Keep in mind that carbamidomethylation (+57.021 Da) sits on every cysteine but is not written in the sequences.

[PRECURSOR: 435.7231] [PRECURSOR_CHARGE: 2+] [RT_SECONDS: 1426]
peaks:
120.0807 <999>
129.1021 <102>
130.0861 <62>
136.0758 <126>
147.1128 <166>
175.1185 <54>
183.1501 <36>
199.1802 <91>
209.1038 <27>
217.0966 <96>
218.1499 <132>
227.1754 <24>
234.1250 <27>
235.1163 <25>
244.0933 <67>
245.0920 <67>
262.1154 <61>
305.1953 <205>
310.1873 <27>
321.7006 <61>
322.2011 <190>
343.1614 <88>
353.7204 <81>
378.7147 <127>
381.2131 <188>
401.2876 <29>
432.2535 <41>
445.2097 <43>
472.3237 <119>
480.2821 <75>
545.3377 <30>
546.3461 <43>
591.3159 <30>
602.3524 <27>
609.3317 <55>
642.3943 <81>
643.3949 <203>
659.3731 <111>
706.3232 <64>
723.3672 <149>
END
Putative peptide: FNEVYAK
Match confidence: 99%
PTMs: none
Elemental formula: C41H59N9O12
Theoretical neutral mass: 869.4283 Da
Mass error: +3.8 ppm
Measured neutral mass: 869.432 Da
Peaks accounted for:
  120.0807 Imm-F
  129.1021 y1-H2O
  130.0861 y1-NH3
  136.0758 Imm-Y
  147.1128 y1
  218.1499 y2
  234.1250 a2
  244.0933 int NE
  245.0920 b2-NH3
  262.1154 b2
  343.1614 int NEV
  381.2131 y3
  480.2821 y4
  591.3159 y5-H2O
  706.3232 b6-H2O
  723.3672 y6

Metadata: Conditions of this sample: organism: Metallosphaera javensis and Candidatus Micrarchaeota ARM-1; material: whole cells; treatment: co-culture with symbiont ARM-1. Digest: trypsin. Run on Orbitrap Exploris 480, fragmented with HCD.